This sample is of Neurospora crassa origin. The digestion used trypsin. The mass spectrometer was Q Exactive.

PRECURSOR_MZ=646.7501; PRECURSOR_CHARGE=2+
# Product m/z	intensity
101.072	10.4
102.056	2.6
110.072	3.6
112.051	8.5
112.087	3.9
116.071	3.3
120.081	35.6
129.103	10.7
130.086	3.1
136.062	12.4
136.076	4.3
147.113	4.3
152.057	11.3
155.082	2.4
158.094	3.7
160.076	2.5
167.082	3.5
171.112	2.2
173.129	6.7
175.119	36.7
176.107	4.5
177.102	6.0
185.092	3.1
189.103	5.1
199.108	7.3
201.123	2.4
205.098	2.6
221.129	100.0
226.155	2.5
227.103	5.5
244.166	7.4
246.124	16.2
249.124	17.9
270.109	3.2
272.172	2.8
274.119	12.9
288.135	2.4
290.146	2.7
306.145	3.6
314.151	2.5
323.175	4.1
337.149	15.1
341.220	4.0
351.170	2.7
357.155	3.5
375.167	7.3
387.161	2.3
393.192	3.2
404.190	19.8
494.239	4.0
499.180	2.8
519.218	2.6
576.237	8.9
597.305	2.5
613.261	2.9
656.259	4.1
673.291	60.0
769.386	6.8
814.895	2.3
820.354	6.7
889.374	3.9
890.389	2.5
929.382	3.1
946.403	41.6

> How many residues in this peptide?
Residues: 11.

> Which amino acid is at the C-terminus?
Arginine, written R.

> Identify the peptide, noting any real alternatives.
1. TFGS(ph)FPGDNDR (99%)

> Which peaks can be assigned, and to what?
m/z 112.087: imm R-NH3
m/z 120.081: imm F
m/z 155.082: internal PG
m/z 158.094: y1-NH3
m/z 175.119: y1
m/z 177.102: internal FG-CO
m/z 205.098: internal FG
m/z 221.129: a2
m/z 249.124: b2
m/z 270.109: internal PGD
m/z 288.135: b3-H2O
m/z 290.146: y2
m/z 306.145: b3
m/z 337.149: y6^2
m/z 375.167: b4-H3PO4
m/z 387.161: y3-NH3
m/z 404.190: y3
m/z 499.180: internal PGDND
m/z 519.218: y4
m/z 576.237: y5
m/z 656.259: y6-NH3
m/z 673.291: y6
m/z 820.354: y7
m/z 889.374: y8-H3PO4
m/z 946.403: y9-H3PO4

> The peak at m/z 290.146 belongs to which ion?
m/z: 290.146 | Ion: y2 | Description: the last 2 residues (DR), charge 1+

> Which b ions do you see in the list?
b2 and b3.

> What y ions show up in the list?
y1, y2, y3, y4, y5, y6 and y7.